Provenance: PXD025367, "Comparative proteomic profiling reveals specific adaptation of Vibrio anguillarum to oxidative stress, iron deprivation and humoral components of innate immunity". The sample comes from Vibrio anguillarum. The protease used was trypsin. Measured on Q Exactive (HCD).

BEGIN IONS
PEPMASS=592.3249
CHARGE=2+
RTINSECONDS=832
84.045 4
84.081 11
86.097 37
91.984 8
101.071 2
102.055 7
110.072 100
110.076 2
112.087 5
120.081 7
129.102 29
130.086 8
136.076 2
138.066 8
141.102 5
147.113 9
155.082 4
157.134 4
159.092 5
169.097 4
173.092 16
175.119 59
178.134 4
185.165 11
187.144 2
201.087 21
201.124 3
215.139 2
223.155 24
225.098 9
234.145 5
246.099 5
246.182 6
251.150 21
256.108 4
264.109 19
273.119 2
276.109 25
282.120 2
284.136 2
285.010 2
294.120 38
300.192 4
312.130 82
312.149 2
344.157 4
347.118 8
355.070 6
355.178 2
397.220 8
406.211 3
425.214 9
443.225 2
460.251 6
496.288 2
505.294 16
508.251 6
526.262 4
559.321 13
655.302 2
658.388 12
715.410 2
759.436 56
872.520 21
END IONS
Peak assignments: 175.119 = y(1); 460.251 = y(4); 559.321 = y(5); 658.388 = y(6); 759.436 = y(7); 872.520 = y(8); 505.294 = y(9) 2+; 312.130 = b(3); 425.214 = b(4); 526.262 = b(5); 273.119 = y(2)-NH3; 344.157 = y(3)-NH3; 443.225 = y(4)-NH3; 496.288 = y(9)-H2O 2+; 294.120 = b(3)-H2O; 508.251 = b(5)-H2O; 284.136 = a(3); 397.220 = a(4); 187.144 = int. IT-CO; 201.124 = int. TV; 215.139 = int. IT; 223.155 = int. HI-CO; 225.098 = int. SH; 251.150 = int. HI; 300.192 = int. TVV; 86.097 = immonium L/I; 110.072 = immonium H; 112.087 = immonium R-NH3
Best match: SSHITVVVADR
Match confidence: 0.99
Bond coverage: 7 of 10 | Protein's organism: Vibrio anguillarum | Residues the ladder does not order: V8-D10